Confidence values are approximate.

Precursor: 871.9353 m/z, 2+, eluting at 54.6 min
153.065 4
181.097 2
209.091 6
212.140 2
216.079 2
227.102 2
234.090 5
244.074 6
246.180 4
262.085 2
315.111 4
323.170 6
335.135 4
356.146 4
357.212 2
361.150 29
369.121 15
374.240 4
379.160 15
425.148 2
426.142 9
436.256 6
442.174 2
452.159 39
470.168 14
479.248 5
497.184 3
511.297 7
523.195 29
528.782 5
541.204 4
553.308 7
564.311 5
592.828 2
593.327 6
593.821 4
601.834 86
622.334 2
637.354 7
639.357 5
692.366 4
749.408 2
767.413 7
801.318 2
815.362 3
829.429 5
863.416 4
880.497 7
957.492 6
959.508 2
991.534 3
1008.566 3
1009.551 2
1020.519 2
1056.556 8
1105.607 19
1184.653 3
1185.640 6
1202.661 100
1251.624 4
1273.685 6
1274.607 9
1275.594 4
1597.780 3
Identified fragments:
y2	246.18
y3	374.24
y4	511.30
y5	639.36
y6	767.41
y7	880.50
y9	1105.61
y9++	553.31
y10	1202.66
y10++	601.83
y11++	637.35
b2	209.09
b3	369.12
b4	470.17
b5	541.20
y3-NH3	357.21
y5-NH3	622.33
y8-NH3	991.53
y10-NH3	1185.64
y10-NH3++	593.33
b4-H2O	452.16
b5-H2O	523.20
a2	181.10
a4	442.17
prec-NH3++	863.42
internal C(+57.02)T-CO	234.09
internal C(+57.02)T-H2O	244.07
internal C(+57.02)T	262.09
internal PPQ	323.17
internal PPQL	436.26
internal PPQLQ	564.31
internal PPQLQQ	692.37
Putative peptide: (-17.03)-QPC(+57.02)TAPPQLQQHQVK [almost certain]
Modifications: cyclisation to pyroglutamate on the N-terminus and carbamidomethylation on C3 | Calculated mass: 1741.8570 Da | Bond coverage: 11 of 14 | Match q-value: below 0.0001 | Precursor neutral mass: 1741.856 Da

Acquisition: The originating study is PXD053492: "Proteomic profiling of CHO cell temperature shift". Sample origin: Cricetulus griseus. Experimental condition: strain: CHO-K1 (monoclonal antibody producing); material: cells; medium: SFM-II; treatment: 37 °C (no shift). The enzyme used for digestion was trypsin. The instrument was Orbitrap Eclipse, and the fragmentation method was HCD.